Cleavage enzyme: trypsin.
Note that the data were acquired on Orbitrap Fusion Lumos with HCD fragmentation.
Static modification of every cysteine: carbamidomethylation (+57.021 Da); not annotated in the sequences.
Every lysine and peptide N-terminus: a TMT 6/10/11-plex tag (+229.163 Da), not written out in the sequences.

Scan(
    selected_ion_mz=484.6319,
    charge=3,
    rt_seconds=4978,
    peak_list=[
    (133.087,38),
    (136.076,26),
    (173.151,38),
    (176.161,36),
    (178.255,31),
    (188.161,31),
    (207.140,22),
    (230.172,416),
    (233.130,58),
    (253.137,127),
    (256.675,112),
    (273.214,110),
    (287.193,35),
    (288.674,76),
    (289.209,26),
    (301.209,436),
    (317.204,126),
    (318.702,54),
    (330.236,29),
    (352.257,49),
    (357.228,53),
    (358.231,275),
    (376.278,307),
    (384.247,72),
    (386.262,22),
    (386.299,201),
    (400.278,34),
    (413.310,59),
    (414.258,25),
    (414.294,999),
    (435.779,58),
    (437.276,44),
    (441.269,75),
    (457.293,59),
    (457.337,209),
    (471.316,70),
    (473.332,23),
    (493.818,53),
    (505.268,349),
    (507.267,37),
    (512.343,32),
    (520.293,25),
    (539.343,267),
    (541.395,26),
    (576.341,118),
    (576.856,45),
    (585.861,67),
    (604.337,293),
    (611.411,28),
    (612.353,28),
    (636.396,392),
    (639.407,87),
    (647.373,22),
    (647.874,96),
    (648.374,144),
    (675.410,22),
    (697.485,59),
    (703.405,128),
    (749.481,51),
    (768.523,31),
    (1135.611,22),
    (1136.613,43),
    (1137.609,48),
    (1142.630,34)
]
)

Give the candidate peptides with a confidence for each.
QM[Oxidation]VVLPYK
Match probability: 99%
Next best: -

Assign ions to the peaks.
immonium Y = 136.076; intact tag = 230.172; y3^2 = 318.702; a1 = 330.236; b1 = 358.231; y1 = 376.278; b2-CH4SO = 441.269; b2 = 505.268; y2 = 539.343; a3 = 576.341; b3 = 604.337; y3 = 636.396; b4-CH4SO = 639.407; a4 = 675.410; b4 = 703.405; y4 = 749.481

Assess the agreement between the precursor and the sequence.
The deviation from the calculated m/z of 484.6281 is +7.9 ppm.